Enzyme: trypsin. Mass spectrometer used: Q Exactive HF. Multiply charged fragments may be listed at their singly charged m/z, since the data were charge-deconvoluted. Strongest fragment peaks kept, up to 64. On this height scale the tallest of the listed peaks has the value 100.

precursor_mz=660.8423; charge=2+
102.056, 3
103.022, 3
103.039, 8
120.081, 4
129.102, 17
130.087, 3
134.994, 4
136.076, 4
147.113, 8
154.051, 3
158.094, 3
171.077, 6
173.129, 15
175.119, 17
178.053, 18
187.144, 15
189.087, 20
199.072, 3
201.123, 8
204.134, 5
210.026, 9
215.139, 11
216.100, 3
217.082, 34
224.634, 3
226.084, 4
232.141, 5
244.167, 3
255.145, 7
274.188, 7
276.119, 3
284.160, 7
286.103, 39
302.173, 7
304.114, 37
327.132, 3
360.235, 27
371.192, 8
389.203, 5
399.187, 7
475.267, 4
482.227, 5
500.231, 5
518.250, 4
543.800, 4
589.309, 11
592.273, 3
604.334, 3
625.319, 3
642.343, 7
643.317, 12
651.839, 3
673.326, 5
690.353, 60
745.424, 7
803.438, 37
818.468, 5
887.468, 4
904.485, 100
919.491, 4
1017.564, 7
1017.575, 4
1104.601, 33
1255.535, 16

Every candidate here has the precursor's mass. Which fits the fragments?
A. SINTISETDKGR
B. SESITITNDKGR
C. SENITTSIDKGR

SESITITNDKGR, labeled B. Matched fragment ions of the b and y series: 5 for A, 13 for B and 6 for C.

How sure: near certain, 99%
Peak identities:
904.485: y8
690.353: y6
286.103: b3-H2O
803.438: y7
304.114: b3
217.082: b2
1104.601: y10
360.235: y3
189.087: a2
175.119: y1
187.144: int(IT-CO)
173.129: int(SI-CO)
215.139: int(IT)
589.309: y5
201.123: int(SI)
399.187: b4-H2O
1017.564: y9
302.173: int(SIT)
284.160: int(SIT-H2O)
232.141: y2
500.231: b5-H2O
673.326: y6-NH3
475.267: y4
543.800: y10-H2O 2+
518.250: b5
216.100: int(TN)
199.072: b2-H2O
276.119: a3
651.839: precursor-H2O 2+
102.056: imm. E
158.094: y1-NH3